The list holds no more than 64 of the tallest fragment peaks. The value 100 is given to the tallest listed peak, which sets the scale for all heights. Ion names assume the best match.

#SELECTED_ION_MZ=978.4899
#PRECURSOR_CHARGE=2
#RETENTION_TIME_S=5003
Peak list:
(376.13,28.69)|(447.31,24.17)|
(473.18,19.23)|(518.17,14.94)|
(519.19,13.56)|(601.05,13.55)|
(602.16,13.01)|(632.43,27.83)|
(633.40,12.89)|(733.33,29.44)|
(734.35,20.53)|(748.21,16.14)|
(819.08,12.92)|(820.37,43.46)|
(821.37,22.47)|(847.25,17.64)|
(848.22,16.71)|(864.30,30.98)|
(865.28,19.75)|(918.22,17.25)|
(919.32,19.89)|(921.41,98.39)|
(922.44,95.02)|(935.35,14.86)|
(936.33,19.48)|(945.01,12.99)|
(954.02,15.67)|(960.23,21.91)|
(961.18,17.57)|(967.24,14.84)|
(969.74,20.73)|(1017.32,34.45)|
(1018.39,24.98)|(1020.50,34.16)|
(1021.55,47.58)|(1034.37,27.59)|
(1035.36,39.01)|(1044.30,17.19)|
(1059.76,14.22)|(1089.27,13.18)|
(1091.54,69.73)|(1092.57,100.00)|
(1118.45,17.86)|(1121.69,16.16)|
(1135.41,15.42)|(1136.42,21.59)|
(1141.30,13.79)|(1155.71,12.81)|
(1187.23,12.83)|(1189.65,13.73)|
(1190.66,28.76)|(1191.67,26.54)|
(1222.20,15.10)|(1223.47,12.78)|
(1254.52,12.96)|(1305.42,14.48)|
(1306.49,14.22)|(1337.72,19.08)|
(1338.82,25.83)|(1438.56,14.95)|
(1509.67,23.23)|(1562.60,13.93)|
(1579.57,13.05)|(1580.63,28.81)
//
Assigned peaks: 447.31: y2 | 518.17: y3 | 632.43: y4 | 733.33: y5 | 820.37: y6 | 921.41: y7 | 1020.50: y8 | 1091.54: y9 | 1190.66: y10 | 1337.72: y11 | 865.28: b7 | 936.33: b8 | 1035.36: b9 | 1136.42: b10 | 1223.47: b11 | 1438.56: b13 | 1509.67: b14 | 1580.63: b15 | 601.05: b5-H2O | 748.21: b6-H2O | 847.25: b7-H2O | 918.22: b8-H2O | 919.32: b8-NH3 | 1017.32: b9-H2O | 1118.45: b10-H2O | 1562.60: b15-H2O | 376.13: b3 or y1 | 633.40: y4 isotope | 821.37: y6 isotope | 1191.67: y10 isotope
Assignment: MDENEFVAVTSTNAAK(+229.16)
Conf.: 90%
Modified residues: a TMT 6/10/11-plex tag on K16 | Elemental formula: C80[13C]4H135N20[15N]O30S | Matched intensity: 51% | Protein: Dihydropyrimidinase-related protein 4 (DPYSL4, O14531) | Residues: 375-390 | Measured neutral mass: 1954.965 Da | Stretches of unproven order: M1-E5

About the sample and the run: This one is from Homo sapiens. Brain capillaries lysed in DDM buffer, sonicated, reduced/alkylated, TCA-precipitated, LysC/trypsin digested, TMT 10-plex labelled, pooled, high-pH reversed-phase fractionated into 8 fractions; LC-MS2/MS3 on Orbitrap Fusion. Proteins were subjected to digestion with trypsin. Mass spectrometer Orbitrap Fusion, fragmentation CID. Fragment masses are of low resolution, good to about 0.5 m/z.